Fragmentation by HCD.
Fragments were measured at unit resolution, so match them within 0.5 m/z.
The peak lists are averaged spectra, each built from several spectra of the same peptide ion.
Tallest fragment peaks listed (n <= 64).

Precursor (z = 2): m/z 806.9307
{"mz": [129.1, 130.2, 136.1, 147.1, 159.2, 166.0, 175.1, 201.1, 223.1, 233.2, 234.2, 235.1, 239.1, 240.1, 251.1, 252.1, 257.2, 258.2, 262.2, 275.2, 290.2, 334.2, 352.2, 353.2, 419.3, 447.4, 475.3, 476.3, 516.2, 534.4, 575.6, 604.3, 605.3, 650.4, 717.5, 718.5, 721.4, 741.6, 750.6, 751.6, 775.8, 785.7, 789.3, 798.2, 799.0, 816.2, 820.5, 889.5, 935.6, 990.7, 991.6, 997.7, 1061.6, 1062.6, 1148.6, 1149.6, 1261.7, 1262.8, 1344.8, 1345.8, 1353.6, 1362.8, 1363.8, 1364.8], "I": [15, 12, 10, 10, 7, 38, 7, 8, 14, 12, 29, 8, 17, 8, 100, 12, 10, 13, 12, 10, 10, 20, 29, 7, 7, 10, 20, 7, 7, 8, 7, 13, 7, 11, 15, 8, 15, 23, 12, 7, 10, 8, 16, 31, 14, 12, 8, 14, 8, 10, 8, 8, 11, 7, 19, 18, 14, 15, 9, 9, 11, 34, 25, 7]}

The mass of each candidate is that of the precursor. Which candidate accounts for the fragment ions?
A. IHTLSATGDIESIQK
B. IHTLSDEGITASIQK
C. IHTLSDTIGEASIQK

Option A. Looking at matched b and y ions, we get 14 for A, 11 for B and 11 for C.

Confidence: almost certain
Matched peaks: 147.1: y1 +K, 275.2: y2 +Q, 475.3: y4 +SI, 604.3: y5 +E, 717.5: y6 +I, 889.5: y8 +GD, 1061.6: y10 +AT, 1148.6: y11 +S, 1261.7: y12 +L, 1362.8: y13 +T, 750.6: y14^2 +H, 251.1: b2 +IH, 352.2: b3 +T, 129.1: y1-H2O, 257.2: y2-H2O, 258.2: y2-NH3, 1344.8: y13-H2O, 741.6: y14-H2O^2, 233.2: b2-H2O, 234.2: b2-NH3, 334.2: b3-H2O, 447.4: b4-H2O, 534.4: b5-H2O, 223.1: a2, 798.2: precursor-H2O^2, 353.2: b3+i, 476.3: y4+i, 718.5: y6+i, 1062.6: y10+i, 1363.8: y13+i